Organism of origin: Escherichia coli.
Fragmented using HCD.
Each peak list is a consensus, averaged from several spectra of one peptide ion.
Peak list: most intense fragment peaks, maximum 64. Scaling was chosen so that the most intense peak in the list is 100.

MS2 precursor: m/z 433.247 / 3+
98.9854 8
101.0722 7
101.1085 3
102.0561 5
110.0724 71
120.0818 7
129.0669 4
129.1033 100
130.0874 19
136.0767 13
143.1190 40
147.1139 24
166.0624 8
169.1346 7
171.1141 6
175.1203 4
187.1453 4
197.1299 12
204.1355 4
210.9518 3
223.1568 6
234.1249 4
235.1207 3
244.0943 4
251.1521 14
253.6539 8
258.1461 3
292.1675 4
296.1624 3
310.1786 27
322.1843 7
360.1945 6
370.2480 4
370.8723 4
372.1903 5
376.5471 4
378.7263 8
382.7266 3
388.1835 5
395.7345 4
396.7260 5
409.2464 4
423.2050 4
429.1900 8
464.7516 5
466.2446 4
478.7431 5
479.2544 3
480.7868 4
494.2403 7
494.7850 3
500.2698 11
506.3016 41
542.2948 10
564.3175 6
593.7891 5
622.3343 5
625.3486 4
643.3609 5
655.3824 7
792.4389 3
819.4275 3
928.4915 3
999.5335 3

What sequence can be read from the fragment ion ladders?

Converting the precursor at m/z 433.247 (3+) to neutral mass gives 1296.719 Da.

Beginning at water plus a proton (19.018), read the y ions from the C-terminus:
y1 147.1139: +128.0961 = K
y2 310.1786: +163.0647 = Y
y3 409.2464: +99.0678 = V
y4 506.3016: +97.0552 = P
y5 643.3609: +137.0593 = H
y(n) 928.4915: +285.1306 = a gap consistent with E + R, or V + W
y(n) 999.5335: +71.0420 = A
MH+ - last y ion: 298.19 = a stretch that the mass alone does not identify

b ladder (N-terminus first), start = proton (1.007):
b2 171.1141: +170.1068 = a gap consistent with A + V, or G + L/I
b4 370.2480: +199.1339 = a gap consistent with A + K
b6 542.2948: +172.0468 = a gap consistent with D + G
b7 655.3824: +113.0876 = L/I
b8 792.4389: +137.0565 = H

From b 171.1141, y 999.5335 and the neutral mass: 128.09 = K

These singly charged ions give only part of the sequence: <gap 170.1068>KA<gap 172.0468>LHPVYK. L stands for leucine or isoleucine, which have the same mass.

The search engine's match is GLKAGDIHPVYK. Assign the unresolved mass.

170.1068 = GL (calculated 170.106)
172.0468 = GD (calculated 172.048)
Whole peptide: calculated 1296.719 Da, measured 1296.719.

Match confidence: near certain, 99%
Annotation: 101.0722 -> internal AG-CO | 101.1085 -> Imm-K | 110.0724 -> Imm-H | 129.0669 -> internal AG | 129.1033 -> y1-H2O | 130.0874 -> y1-NH3 | 136.0767 -> Imm-Y | 143.1190 -> a2 | 147.1139 -> y1 | 169.1346 -> internal PV-CO | 171.1141 -> b2 | 197.1299 -> internal PV | 223.1568 -> internal IH-CO | 235.1207 -> internal HP | 244.0943 -> internal AGD | 251.1521 -> internal IH | 253.6539 -> y4++ | 292.1675 -> y2-H2O | 310.1786 -> y2 | 322.1843 -> y5++ | 360.1945 -> internal PVY | 370.2480 -> b4 | 372.1903 -> internal KAGD | 376.5471 -> y10+++ | 378.7263 -> y6++ | 396.7260 -> b8++ | 409.2464 -> y3 | 423.2050 -> internal GDIH | 464.7516 -> y8++ | 494.7850 -> b10++ | 500.2698 -> y9++ | 506.3016 -> y4 | 542.2948 -> b6 | 564.3175 -> y10++ | 643.3609 -> y5 | 655.3824 -> b7 | 792.4389 -> b8 | 928.4915 -> y8 | 999.5335 -> y9